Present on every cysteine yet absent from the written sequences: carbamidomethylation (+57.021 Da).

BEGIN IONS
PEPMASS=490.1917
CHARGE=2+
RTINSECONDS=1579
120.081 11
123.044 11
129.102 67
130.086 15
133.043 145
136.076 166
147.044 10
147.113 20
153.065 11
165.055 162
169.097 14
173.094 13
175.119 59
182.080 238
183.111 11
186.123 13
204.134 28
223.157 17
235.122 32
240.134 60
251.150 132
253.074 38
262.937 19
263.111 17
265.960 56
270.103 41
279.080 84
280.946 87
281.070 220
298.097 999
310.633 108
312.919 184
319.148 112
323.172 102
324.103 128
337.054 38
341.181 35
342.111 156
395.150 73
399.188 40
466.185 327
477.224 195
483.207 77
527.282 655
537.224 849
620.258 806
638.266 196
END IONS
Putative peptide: CHPAATCY
ID confidence: firm
Modified residues: only the fixed ones
Molecular formula: C40H58N12O13S2
Explained intensity: 63%
Backbone bonds with an ion: 6 of 7
Species: Homo sapiens
Observed mass: 978.369 Da
Residues whose order the peaks leave open: C1-H2
Ions assigned: 182.080 (y(1)), 342.111 (y(2)), 298.097 (b(2)), 395.150 (b(3)), 466.185 (b(4)), 537.224 (b(5)), 638.266 (b(6)), 324.103 (y(2)-H2O), 620.258 (b(6)-H2O), 310.633 (b(6)-H2O(2+)), 133.043 (a(1)), 270.103 (a(2)), 169.097 (int PA), 173.094 (int AT), 240.134 (int PAA), 341.181 (int PAAT), 136.076 (Y immonium)

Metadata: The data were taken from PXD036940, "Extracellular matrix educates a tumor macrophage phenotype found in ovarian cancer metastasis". The sample under study is from Homo sapiens. Conditions of this sample: clinical group: ovarian cancer metastasis; extract: ECM enrichment, urea solubilization, trypsin digest. The protein sample was treated with trypsin for digestion. Spectra were acquired on Q Exactive.